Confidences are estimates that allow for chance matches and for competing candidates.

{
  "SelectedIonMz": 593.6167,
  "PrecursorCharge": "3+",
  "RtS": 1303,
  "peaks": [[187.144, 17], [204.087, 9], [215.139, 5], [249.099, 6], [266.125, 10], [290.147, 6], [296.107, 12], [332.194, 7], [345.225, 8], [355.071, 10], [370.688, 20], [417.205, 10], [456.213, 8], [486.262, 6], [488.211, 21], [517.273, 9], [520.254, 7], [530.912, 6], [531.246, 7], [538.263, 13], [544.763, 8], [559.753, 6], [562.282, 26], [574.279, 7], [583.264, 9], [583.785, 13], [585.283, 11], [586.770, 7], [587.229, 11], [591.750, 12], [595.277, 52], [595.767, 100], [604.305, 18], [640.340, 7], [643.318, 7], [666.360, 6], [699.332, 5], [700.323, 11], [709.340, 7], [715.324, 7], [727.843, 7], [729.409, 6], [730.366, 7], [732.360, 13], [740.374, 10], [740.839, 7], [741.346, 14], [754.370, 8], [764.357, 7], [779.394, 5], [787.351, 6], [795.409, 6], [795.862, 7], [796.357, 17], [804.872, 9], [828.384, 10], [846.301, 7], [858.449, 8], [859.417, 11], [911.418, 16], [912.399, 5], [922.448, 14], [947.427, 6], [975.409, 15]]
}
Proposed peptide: GIQNEKETM(+15.99)QSLNDR (confidence 0.90)
Mods: oxidation on M9
Matched intensity: 11%
Cleavages seen: 6 of 14
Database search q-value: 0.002
Protein's organism: Homo sapiens
Neutral mass: 1777.828 Da
Peak assignments: 290.15 y2; 517.27 y4; 604.31 y5; 732.36 y6; 740.84 y12++; 795.86 y13-H2O++; 796.36 y13-NH3++; 804.87 y13++

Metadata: Organism of origin: Homo sapiens. Proteolytic enzyme: trypsin. The spectra come from Q Exactive, and fragmentation was by HCD.